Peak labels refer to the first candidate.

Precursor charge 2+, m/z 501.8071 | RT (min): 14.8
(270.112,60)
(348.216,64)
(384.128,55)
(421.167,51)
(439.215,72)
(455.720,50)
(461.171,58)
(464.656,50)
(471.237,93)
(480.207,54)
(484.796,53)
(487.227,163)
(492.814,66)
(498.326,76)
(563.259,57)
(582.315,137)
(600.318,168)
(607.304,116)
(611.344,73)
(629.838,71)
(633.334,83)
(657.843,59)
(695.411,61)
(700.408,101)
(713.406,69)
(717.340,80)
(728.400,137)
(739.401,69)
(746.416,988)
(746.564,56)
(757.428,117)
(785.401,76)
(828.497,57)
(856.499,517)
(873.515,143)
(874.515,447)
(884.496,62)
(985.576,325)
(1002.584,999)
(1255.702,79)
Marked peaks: 487.227 -> internal NSWV, 633.334 -> y5, 728.400 -> y6-18, 746.416 -> y6, 757.428 -> b6, 856.499 -> b7, 874.515 -> y7
Matches:
#1 KKINSWVK: 0.99
Elemental formula: C47H79N13O11
Calculated mass: 1001.6022 Da
Error: -2.5 ppm
Intensity explained: 40%
Species: Homo sapiens
Measured neutral mass: 1001.600 Da

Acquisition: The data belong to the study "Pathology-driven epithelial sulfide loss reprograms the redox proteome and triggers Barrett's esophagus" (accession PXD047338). The specimen is from Homo sapiens. The enzyme used for digestion was trypsin. The data come from timsTOF Pro 2.